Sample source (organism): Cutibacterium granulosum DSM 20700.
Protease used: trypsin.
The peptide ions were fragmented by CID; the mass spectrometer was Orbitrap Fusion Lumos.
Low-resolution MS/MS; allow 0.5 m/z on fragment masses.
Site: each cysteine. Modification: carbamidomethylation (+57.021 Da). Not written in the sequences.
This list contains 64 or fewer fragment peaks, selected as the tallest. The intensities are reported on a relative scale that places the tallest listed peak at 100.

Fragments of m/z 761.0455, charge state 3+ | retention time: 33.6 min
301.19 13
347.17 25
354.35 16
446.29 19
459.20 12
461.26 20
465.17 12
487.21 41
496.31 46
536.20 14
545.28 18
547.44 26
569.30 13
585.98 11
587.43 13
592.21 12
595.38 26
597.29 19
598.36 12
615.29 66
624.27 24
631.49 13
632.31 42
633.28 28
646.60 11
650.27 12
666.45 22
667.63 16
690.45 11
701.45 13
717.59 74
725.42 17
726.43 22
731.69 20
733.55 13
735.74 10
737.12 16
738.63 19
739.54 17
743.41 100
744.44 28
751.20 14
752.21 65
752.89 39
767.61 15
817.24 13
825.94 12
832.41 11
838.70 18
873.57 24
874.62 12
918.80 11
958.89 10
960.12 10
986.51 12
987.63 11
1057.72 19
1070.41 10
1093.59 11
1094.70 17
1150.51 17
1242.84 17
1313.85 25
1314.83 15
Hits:
1. KGSAFTPATQQAGGM[Oxidation]TVSVVGDR (90%)
Mods: oxidation on M15
Theoretical neutral mass: 2280.1168 Da
Bonds covered: 7 of 22
Order not shown by the fragments: K1-T6, P7-A12, G13-M15, T16-V17, G21-R23
Fragment matches: y3 +GDR 347.17 | y4 +V 446.29 | y5 +V 545.28 | y6 +S 632.31 | y8 +TV 832.41 | y11 +GGM[Oxidation] 1093.59 | y11^2 547.44 | b6 592.21 | b15^2 725.42 | b19^2 918.80 | b8-NH3 743.41 | b12-H2O^2 585.98 | b8-NH3 isotope 744.44